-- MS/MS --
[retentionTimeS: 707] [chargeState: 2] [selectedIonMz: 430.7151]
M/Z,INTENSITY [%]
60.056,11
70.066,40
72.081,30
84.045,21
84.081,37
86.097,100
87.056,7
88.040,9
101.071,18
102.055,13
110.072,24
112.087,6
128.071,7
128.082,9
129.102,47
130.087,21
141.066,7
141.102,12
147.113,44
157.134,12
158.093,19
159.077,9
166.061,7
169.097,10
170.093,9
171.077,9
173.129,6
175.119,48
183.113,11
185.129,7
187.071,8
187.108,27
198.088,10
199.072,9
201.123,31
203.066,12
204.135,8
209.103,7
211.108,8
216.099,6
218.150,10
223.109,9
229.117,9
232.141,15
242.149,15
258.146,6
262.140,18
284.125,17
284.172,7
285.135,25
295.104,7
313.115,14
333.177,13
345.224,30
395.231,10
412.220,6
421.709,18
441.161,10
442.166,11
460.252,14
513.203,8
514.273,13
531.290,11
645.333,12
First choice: QSNADLGR (firm, 99%)
PTMs: none
Formula: C33H57N13O14
Monoisotopic mass: 859.4148 Da
Precursor mass error: +1.0 ppm
Intensity explained: 35%
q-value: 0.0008
Species: Caenorhabditis elegans
Measured neutral mass: 859.416 Da
Stretches of unproven order: Q1-S2
Ions assigned: 175.119 = y1, 232.141 = y2, 345.224 = y3, 460.252 = y4, 531.290 = y5, 645.333 = y6, 216.099 = b2, 158.093 = y1-NH3, 198.088 = b2-H2O, 199.072 = b2-NH3, 313.115 = b3-NH3, 101.071 = a1, 421.709 = precursor-H2O^2, 84.045 = imm. Q-NH3, 86.097 = imm. L/I, 87.056 = imm. N, 88.040 = imm. D, 112.087 = imm. R-NH3

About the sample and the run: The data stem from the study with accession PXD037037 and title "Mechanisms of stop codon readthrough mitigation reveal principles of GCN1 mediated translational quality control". Organisms in this study: Caenorhabditis elegans and Homo sapiens. Protein cleavage by trypsin. How were the spectra acquired? On Q Exactive HF, using HCD.